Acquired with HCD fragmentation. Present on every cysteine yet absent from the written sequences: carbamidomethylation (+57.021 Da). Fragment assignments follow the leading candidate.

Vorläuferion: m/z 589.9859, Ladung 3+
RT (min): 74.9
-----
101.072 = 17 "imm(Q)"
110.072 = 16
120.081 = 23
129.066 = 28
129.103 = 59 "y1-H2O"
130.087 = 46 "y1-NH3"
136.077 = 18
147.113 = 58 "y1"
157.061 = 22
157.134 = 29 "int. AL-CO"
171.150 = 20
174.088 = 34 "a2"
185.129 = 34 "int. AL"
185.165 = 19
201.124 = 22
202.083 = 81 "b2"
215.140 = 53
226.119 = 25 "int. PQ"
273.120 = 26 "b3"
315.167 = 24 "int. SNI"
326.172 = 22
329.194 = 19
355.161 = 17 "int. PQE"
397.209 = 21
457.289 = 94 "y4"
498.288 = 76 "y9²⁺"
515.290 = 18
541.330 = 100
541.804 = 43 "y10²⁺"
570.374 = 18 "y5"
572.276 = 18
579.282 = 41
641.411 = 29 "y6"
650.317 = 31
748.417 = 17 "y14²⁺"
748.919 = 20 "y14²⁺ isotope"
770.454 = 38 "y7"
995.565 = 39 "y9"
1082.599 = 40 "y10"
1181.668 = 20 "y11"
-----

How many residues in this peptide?
17 amino acid residues.

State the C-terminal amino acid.
K = lysine.

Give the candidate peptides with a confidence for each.
* NSASNIVSPQEALPGRK - 99%

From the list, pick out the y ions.
y1, y4, y5, y6, y7, y9, y10, y11 and y14.

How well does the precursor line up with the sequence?
From the calculated m/z, 589.9831, an error of +4.7 ppm follows.